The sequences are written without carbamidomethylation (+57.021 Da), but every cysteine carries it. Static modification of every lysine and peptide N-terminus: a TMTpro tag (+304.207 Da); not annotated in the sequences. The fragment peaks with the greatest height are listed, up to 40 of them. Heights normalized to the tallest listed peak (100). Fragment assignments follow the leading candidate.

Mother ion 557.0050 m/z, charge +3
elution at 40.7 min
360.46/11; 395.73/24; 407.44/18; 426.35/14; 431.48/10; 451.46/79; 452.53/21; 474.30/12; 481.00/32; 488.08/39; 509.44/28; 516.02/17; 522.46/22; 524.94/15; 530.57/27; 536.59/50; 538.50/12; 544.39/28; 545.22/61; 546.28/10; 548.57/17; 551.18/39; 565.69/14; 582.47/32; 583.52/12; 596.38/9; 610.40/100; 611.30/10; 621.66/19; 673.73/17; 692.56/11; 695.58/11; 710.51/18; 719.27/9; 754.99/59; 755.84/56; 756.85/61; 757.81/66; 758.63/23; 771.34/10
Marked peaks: 451.46 y1, 582.47 y2, 695.58 y3, 719.27 b3, 360.46 b3(2+), 395.73 b4(2+), 431.48 b5(2+), 488.08 b6(2+), 544.39 b7(2+), 551.18 prec-H2O(3+), 452.53 y1+i, 583.52 y2+i
Plausible peptides: {"REEAALLMK": "secure"}
Modifications: only the fixed ones
Elemental formula: C61[13C]14H131N15[15N]4O20S
Theoretical neutral mass: 1667.9890 Da
Precursor error: +2.5 ppm
Intensity explained: 28%
Bond coverage: 6 of 8
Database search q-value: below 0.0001
From protein: TPR and ankyrin repeat-containing protein 1 (TRANK1, O15050)
Location: 1918-1926
Taxon: Homo sapiens
Stretches of unproven order: R1-E3

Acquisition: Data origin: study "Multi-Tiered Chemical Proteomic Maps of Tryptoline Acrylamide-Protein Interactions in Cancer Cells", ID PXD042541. Organism of origin: Homo sapiens. Conditions of this sample: strain: Ramos; material: cells. Enzyme: trypsin. Dissociation method: CID. The fragment scans are low resolution (about ±0.5 m/z).